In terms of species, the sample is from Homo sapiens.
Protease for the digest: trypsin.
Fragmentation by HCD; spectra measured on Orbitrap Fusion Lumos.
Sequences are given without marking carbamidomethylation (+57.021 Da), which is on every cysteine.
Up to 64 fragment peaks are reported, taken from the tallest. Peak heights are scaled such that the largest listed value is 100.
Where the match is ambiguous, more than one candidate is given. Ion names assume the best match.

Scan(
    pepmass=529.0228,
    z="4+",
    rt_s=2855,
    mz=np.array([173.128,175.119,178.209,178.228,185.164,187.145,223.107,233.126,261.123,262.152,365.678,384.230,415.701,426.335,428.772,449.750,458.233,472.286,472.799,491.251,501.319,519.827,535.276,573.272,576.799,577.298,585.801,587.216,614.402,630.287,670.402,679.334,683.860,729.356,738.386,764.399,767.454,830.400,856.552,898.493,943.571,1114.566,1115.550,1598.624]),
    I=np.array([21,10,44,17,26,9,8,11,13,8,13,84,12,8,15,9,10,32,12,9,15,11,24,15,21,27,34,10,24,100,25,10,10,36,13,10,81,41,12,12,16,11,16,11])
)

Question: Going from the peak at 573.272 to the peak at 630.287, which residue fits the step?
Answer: Between the peaks lies a gap of 57.015, matching glycine (G), for which the residue mass is 57.021.

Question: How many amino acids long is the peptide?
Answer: 19 residues long.

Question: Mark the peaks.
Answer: 458.23 y4 | 573.27 y5 | 630.29 y6 | 729.36 y7 | 830.40 y8 | 415.70 y8^2+ | 1115.55 y11 | 738.39 b6 | 535.28 b9^2+ | 585.80 b10^2+ | 679.33 y13-H2O^2+ | 261.12 b4-NH3^2+ | 491.25 b8-NH3^2+ | 576.80 b10-H2O^2+ | 683.86 b12-H2O^2+ | 577.30 b10-H2O^2+ M+1

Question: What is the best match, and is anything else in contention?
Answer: GTK[GG]HLSPYATLTVGDSSHK (confidence 99%)